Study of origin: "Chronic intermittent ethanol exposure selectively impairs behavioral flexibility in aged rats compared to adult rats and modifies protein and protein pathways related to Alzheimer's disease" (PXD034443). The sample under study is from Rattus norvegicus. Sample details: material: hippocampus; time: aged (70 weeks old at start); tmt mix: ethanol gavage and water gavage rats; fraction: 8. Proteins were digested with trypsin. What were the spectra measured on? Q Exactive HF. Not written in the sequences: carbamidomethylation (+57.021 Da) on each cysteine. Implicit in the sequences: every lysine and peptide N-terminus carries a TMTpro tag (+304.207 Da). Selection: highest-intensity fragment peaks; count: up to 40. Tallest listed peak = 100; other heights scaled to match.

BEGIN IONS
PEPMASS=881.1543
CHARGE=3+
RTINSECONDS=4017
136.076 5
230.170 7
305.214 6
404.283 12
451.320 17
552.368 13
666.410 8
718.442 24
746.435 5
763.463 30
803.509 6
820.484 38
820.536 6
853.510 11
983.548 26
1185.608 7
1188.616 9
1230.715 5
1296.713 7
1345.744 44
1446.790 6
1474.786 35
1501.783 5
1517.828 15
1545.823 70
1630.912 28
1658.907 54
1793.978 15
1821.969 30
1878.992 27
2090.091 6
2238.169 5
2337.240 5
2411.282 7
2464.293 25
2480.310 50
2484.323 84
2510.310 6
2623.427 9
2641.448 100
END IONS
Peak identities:
136.076 → imm Y
305.214 → whole tag
404.283 → b1
451.320 → y1
552.368 → y2
666.410 → y3
746.435 → y4-NH3
763.463 → y4
803.509 → b4-NH3
820.484 → y5
820.536 → b4
983.548 → y6
1230.715 → b8
1296.713 → y9
1345.744 → b9
1446.790 → a10
1474.786 → b10
1517.828 → a11
1545.823 → b11
1630.912 → a12
1658.907 → b12
1793.978 → a13
1821.969 → b13
1878.992 → b14
2090.091 → b16
2238.169 → y17
2641.448 → precursor
Likeliest peptide: VFLRPSPEDEAIYGPNTK (prob. 99%)
Modified residues: only the fixed ones | Elemental formula: C108[13C]14H191N25[15N]4O35 | Calculated monoisotopic mass: 2640.4408 Da | Mass error: +0.1 ppm | Cleavages seen: 12 of 17 | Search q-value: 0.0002 | Order not shown by the fragments: F2-R4, P5-E8